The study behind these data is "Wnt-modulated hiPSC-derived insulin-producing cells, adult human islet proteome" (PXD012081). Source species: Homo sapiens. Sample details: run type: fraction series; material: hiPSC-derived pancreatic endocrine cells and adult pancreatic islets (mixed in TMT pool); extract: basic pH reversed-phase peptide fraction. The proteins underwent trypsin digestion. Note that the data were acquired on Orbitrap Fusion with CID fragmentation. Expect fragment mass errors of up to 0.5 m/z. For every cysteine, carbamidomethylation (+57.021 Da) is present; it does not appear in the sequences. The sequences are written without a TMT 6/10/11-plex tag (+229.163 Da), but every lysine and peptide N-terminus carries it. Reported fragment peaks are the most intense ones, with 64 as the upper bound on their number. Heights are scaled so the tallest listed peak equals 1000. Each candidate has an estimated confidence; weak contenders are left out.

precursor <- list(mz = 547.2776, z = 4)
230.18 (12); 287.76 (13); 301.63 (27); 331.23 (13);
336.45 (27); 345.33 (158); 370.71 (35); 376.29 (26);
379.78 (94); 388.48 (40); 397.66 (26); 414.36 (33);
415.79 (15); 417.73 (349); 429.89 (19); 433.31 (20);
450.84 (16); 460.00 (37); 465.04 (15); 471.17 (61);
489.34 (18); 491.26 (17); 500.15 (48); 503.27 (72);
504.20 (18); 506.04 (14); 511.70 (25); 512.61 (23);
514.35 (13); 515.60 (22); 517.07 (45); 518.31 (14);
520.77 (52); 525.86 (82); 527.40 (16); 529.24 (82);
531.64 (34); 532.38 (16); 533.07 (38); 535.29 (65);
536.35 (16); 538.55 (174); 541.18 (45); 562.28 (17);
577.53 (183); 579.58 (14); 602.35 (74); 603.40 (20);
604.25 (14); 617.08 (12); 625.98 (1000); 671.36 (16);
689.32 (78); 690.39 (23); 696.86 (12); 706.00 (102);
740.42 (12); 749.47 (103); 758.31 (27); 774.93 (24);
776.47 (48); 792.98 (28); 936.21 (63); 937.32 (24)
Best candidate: ICVSSCPPGHYHADK
Chance of being right: 99%
PTMs: only the fixed ones
Calculated mass: 2185.0814 Da
Explained intensity: 62%
Cleavages seen: 7 of 14
Protein match: Proprotein convertase subtilisin/kexin type 5 (PCSK5, Q92824)
Labelled peaks:
| m/z | ion |
|---|---|
| 345.33 | b4 2+ |
| 376.29 | y1 |
| 417.73 | y9 3+ |
| 503.27 | b2 |
| 504.20 | b2 iso1 |
| 529.24 | y7 2+ or y12 3+ |
| 577.53 | y8 2+ |
| 602.35 | b3 |
| 603.40 | b3 iso1 |
| 625.98 | y9 2+ |
| 689.32 | b4 |
| 690.39 | b4 iso1 |
| 706.00 | y10 2+ |
| 749.47 | y11 2+ |
| 758.31 | b5-H2O |
| 776.47 | b5 |
| 792.98 | y12 2+ |